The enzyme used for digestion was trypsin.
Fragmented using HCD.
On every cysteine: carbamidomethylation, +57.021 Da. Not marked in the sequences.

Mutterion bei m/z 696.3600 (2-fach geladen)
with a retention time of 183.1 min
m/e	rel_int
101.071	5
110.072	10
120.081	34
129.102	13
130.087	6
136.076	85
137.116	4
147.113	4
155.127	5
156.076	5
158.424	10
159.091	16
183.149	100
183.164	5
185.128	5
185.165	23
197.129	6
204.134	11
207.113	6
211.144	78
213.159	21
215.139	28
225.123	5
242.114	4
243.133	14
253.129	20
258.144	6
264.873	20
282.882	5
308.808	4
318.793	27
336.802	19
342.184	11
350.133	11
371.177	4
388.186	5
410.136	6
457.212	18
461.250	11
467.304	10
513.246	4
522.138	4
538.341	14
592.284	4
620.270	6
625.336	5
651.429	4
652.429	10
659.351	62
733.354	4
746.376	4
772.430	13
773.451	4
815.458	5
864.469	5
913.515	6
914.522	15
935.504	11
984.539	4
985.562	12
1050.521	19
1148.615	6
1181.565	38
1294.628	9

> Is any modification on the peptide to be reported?
No.

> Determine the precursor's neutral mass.
1390.705 Da. Working: subtract the proton mass 1.00728 from the m/z, then multiply by 2.

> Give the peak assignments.
| m/z | ion |
|---|---|
| 147.113 | y1 +K |
| 461.250 | y3 +WQ |
| 659.351 | y5 +PT |
| 772.430 | y6 +L |
| 935.504 | y7 +Y |
| 1050.521 | y8 +D |
| 1181.565 | y9 +M |
| 211.144 | b2 +PL |
| 342.184 | b3 +M |
| 457.212 | b4 +D |
| 620.270 | b5 +Y |
| 733.354 | b6 +L |
| 129.102 | y1-H2O |
| 130.087 | y1-NH3 |
| 258.144 | y2-NH3 |
| 183.149 | a2 |
| 410.136 | int(MDY) |
| 513.246 | int(PTWQ) |
| 101.071 | immonium Q |
| 136.076 | immonium Y |
| 159.091 | immonium W |

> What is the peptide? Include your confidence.
- PLMDYLPTWQK: strong

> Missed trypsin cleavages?
No missed sites.

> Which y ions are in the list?
y1, y3, y5, y6, y7, y8 and y9.

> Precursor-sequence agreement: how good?
The error is +7.1 ppm, given a calculated m/z of 696.3550.